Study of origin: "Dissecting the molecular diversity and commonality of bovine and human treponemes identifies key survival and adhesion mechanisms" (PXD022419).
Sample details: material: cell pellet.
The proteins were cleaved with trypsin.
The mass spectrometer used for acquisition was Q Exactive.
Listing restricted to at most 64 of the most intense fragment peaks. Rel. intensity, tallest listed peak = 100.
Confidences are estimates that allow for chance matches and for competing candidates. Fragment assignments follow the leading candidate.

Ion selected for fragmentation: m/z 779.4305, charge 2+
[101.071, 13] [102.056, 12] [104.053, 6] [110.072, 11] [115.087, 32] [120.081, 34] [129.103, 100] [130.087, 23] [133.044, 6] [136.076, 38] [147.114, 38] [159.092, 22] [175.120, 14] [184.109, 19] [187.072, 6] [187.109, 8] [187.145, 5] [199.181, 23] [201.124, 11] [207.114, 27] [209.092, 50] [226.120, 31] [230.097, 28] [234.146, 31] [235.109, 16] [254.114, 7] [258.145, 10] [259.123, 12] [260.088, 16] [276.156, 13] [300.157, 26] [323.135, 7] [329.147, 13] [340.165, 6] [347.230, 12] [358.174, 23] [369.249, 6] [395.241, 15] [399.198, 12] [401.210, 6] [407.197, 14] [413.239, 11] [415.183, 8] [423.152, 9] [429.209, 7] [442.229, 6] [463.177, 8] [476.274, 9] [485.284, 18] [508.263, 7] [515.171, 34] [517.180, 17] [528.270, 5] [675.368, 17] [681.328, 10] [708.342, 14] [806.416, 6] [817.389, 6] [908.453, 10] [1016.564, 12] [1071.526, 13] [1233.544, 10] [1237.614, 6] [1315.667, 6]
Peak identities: 147.114 (y1); 234.146 (y2); 347.230 (y3); 476.274 (y4); 675.368 (y6); 1016.564 (y9); 358.174 (b3); 429.209 (b4); 129.103 (y1-H2O); 130.087 (y1-NH3); 226.120 (b2-NH3); 340.165 (b3-H2O); 101.071 (imm(Q)); 102.056 (imm(E))
Peptide matches:
1. NKDAIDLLAQEISK (confidence 99%)
Modified residues: none; Elemental formula: C67H116N18O24; Calculated mass: 1556.8410 Da; Precursor mass error: +3.5 ppm; Intensity explained: 32%; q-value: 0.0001